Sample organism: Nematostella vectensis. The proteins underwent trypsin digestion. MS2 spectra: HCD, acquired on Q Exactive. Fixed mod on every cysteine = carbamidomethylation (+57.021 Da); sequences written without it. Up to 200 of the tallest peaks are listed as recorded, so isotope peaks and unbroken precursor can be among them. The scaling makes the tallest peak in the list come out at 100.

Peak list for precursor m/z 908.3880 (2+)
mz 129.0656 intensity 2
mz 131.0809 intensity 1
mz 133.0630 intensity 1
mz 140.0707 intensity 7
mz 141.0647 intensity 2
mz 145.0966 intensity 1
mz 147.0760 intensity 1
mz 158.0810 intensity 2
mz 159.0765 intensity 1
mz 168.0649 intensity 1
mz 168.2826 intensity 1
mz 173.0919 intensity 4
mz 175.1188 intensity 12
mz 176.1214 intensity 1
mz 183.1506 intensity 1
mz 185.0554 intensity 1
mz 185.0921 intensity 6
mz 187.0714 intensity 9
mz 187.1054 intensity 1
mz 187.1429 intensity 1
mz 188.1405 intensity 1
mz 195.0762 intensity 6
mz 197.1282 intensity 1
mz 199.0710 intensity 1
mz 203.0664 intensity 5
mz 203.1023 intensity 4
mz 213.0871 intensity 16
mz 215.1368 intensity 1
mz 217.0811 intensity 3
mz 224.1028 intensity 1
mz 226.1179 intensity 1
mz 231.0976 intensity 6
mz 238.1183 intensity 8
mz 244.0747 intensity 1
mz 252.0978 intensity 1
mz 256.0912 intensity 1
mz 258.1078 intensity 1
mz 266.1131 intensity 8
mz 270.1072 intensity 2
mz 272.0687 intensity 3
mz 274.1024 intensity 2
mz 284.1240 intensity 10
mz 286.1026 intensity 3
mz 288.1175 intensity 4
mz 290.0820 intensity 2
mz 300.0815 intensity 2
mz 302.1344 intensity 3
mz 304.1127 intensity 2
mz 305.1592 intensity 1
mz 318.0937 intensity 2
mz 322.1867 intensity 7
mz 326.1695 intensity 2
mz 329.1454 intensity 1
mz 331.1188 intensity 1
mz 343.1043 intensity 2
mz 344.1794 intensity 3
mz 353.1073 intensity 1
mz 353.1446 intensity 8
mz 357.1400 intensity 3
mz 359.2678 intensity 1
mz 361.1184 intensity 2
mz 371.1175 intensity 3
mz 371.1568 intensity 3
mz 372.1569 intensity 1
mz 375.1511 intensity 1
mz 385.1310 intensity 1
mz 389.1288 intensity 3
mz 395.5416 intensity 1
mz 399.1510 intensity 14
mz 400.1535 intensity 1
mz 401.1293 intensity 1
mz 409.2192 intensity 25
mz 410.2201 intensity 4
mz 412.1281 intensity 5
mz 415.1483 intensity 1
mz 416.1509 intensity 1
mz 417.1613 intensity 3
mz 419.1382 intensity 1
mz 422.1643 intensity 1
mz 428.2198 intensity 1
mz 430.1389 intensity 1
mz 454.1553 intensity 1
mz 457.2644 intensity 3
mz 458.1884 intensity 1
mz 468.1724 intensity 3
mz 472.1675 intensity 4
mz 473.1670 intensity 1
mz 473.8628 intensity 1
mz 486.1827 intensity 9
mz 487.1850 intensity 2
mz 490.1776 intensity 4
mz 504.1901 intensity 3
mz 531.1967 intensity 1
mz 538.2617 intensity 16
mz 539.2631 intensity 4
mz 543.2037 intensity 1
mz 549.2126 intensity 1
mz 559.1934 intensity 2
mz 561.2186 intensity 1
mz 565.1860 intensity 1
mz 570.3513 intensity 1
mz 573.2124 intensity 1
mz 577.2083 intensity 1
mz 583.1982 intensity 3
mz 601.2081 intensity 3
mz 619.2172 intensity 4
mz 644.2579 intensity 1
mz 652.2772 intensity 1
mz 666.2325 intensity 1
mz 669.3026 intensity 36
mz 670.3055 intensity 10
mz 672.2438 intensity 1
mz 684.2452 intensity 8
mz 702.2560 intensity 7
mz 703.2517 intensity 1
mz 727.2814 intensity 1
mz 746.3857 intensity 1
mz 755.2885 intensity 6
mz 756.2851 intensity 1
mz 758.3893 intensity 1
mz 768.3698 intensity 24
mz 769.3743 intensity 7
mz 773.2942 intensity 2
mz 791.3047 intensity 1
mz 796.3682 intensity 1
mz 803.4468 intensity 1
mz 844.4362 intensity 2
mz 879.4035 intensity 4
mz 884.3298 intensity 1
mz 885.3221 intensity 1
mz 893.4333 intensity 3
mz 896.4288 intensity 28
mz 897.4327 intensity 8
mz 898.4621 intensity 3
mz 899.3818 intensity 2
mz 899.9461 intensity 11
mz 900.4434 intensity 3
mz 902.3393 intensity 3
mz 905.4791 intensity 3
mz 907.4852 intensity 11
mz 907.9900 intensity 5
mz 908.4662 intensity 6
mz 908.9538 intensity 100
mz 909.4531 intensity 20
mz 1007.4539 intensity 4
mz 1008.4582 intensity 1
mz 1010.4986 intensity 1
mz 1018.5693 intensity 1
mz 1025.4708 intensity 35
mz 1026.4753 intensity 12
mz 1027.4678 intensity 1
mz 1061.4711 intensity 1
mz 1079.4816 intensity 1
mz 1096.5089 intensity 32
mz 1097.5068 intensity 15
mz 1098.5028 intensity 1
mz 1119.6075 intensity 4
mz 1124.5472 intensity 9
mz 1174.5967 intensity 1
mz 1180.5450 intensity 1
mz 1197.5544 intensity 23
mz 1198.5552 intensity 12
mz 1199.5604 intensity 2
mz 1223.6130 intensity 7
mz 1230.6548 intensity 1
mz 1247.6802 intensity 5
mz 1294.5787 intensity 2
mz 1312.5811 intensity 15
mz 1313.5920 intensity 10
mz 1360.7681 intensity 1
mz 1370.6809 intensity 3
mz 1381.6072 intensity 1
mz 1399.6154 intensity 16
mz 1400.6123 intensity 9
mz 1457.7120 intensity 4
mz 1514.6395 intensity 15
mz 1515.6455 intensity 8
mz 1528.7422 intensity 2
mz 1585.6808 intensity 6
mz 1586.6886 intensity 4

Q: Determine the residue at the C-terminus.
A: The residue is arginine (R).

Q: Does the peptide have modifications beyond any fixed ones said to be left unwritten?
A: Nope.

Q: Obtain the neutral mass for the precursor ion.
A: It is 1814.761 Da, since (m/z − 1.00728) × 2 gives that value.

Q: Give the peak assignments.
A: TA-CO internal at 145.10; AD-CO internal at 159.08; TA internal at 173.09; y1 at 175.12; y1 M+1 at 176.12; DS-H2O internal at 185.06; AD internal at 187.07; DT-H2O internal at 199.07; DS internal at 203.07; a2 at 203.10; b2-H2O at 213.09; DT internal at 217.08; b2 at 231.10; ADS-H2O internal at 256.09; EQ internal at 258.11; TAD-H2O internal at 270.11; ADS internal at 274.10; b3-H2O at 284.12; SDT-H2O internal at 286.10; TAD internal at 288.12; DSD-H2O internal at 300.08; b3 at 302.13; SDT internal at 304.11; y2-NH3 at 305.16; DSD internal at 318.09; y2 at 322.19; AEQ internal at 329.15; TADS internal at 375.15; ADSD internal at 389.13; b4-H2O at 399.15; b4-H2O M+1 at 400.15; y3 at 409.22; y3 M+1 at 410.22; b4 at 417.16; DSDT internal at 419.14; b5-H2O at 486.18; b5-H2O M+1 at 487.19; b5 at 504.19; y4 at 538.26; y4 M+1 at 539.26; b6-H2O at 601.21; b6 at 619.22; y5-NH3 at 652.28; y5 at 669.30; y5 M+1 at 670.31; b7-H2O at 702.26; y6 at 768.37; y6 M+1 at 769.37; b8-H2O at 773.29; b8 at 791.30; y7-NH3 at 879.40; y7 at 896.43; y7 M+1 at 897.43; precursor-H2O^2 at 899.38; b9-H2O at 902.34; y8-H2O at 1007.45; y8-H2O M+1 at 1008.46; y8 at 1025.47; y8 M+1 at 1026.48; y9-NH3 at 1079.48; y9 at 1096.51; y9 M+1 at 1097.51; y9 M+2 at 1098.50; y10 at 1197.55; y10 M+1 at 1198.56; y10 M+2 at 1199.56; y11-H2O at 1294.58; y11 at 1312.58; y11 M+1 at 1313.59; y12-H2O at 1381.61; y12 at 1399.62; y12 M+1 at 1400.61; y13 at 1514.64; y13 M+1 at 1515.65; y14 at 1585.68; y14 M+1 at 1586.69

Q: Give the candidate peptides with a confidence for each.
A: ETADSDTAEQVMESFR
Est. probability: 0.99

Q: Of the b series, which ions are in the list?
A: b2, b3, b4, b5, b6 and b8.

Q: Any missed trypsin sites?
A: The peptide contains none.

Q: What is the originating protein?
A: Alpha actinin (NEMVEDRAFT_v1g206855, A7S4X0), residues 823 to 838; the same sequence is also encoded elsewhere (other genes: 1).